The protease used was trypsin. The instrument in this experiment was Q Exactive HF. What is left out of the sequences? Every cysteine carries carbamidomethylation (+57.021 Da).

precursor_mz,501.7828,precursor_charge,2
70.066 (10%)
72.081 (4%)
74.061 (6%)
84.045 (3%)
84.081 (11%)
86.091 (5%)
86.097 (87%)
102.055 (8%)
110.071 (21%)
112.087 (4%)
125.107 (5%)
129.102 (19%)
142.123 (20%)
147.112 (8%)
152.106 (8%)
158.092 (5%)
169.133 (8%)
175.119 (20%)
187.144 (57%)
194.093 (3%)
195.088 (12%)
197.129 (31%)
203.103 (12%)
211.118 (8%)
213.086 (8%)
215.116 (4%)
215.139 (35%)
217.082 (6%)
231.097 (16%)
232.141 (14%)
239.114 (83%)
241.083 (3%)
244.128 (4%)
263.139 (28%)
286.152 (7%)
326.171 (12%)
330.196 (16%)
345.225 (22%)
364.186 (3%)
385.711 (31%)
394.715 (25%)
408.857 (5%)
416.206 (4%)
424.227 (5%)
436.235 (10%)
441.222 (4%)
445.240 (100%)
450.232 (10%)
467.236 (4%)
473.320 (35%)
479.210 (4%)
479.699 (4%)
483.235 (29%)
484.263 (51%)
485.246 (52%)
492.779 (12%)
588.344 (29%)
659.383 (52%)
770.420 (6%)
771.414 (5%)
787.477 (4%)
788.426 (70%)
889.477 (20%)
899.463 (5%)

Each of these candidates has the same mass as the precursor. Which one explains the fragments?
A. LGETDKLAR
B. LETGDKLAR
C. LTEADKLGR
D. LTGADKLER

C

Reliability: 0.99
Marked peaks: 74.061: imm. T; 84.045: imm. E-H2O; 84.081: imm. K-NH3; 86.097: imm. L/I; 102.055: imm. E; 112.087: imm. R-NH3; 158.092: y1-NH3; 175.119: y1; 187.144: a2; 197.129: b2-H2O; 203.103: internal-TE-CO; 213.086: internal-TE-H2O; 215.116: y2-NH3; 215.139: b2; 231.097: internal-TE; 232.141: y2; 244.128: internal-DK; 326.171: b3-H2O; 330.196: y6^2; 345.225: y3; 385.711: y7-H2O^2; 394.715: y7^2; 436.235: y8-H2O^2; 445.240: y8^2; 473.320: y4; 492.779: parent-H2O^2; 588.344: y5; 659.383: y6; 770.420: y7-H2O; 788.426: y7; 889.477: y8